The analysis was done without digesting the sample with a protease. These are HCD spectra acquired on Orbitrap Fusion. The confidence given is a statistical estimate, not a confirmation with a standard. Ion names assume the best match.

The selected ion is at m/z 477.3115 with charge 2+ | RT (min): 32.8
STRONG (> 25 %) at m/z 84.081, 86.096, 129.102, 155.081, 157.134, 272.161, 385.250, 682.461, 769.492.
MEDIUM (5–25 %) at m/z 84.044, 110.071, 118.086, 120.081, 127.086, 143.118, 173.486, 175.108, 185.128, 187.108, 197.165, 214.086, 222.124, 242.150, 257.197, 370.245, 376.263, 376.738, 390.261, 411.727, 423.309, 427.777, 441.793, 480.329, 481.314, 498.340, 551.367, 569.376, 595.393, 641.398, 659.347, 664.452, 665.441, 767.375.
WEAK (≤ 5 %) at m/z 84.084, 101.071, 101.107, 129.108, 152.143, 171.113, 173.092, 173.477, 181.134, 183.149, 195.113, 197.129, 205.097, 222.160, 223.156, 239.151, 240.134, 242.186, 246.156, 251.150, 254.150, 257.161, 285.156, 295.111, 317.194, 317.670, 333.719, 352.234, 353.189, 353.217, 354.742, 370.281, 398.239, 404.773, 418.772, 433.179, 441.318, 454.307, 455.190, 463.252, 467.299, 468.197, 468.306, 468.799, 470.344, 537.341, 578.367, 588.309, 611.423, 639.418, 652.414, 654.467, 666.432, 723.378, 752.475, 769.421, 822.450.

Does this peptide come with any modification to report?
No modifications to list.

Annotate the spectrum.
- 118.086: y1
- 175.108: y2
- 272.161: y3
- 641.398: y6
- 769.492: y7
- 441.793: y8++
- 185.128: b2
- 441.318: b4
- 569.376: b5
- 682.461: b6
- 390.261: b7++
- 418.772: b8++
- 254.150: y3-H2O
- 376.738: y7-NH3++
- 423.309: b4-H2O
- 551.367: b5-H2O
- 664.452: b6-H2O
- 665.441: b6-NH3
- 157.134: a2
- 654.467: a6
- 468.306: prec-H2O++
- 468.799: prec-NH3++
- 127.086: PG-CO internal
- 155.081: PG internal
- 242.150: QL internal
- 242.186: LK internal
- 257.161: KQ internal
- 257.197: KK internal
- 370.245: KQL internal
- 370.281: LKK internal
- 467.299: KQLP internal
- 498.340: LKKQ internal
- 84.044: imm Q-NH3
- 84.081: imm K-NH3
- 86.096: imm L/I
- 101.071: imm Q
- 101.107: imm K

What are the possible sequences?
ALKKQLPGV, probability 99%

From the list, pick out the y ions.
y1, y2, y3, y6, y7 and y8.

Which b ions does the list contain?
b2, b4, b5, b6, b7 and b8.

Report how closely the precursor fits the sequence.
Using the theoretical m/z of 477.3108, one obtains an error of +1.6 ppm.

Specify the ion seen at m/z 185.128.
m/z 185.128 is identified as b2, representing the first 2 residues (AL), charge 1+.